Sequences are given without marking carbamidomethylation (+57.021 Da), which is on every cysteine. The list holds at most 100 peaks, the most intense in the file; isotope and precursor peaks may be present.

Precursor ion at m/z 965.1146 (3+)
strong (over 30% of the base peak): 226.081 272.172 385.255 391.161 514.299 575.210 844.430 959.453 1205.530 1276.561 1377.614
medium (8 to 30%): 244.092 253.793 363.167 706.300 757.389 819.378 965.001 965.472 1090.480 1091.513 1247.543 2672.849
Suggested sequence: [+42.0106]-SNFSDLLQQAEQLTADMDSGWELPR
P(correct): 0.99
Molecular formula: C124H189N33O45S
Theoretical neutral mass: 2892.3236 Da
Matched intensity: 87%
Measured neutral mass: 2892.322 Da
Order not fixed by the main ion series: S1-N2, S4-L6, Q8-L13, G20-W21, P24-R25
Fragment ions:
- 272.172: y2
- 391.161: b3
- 1276.561: y11
- 226.081: b2-H2O
- 959.453: y8
- 385.255: y3
- 575.210: b5-H2O
- 1377.614: y12
- 514.299: y4
- 844.430: y7
- 1205.530: y10
- 757.389: y6
- 363.167: a3
- 706.300: b6
- 819.378: b7
- 1090.480: y9
- 244.092: b2

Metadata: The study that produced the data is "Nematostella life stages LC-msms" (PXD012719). This one is from Nematostella vectensis. Cleavage enzyme: trypsin. Instrument = Q Exactive. Fragments with a clear isotope pattern were recalculated as singly charged ions.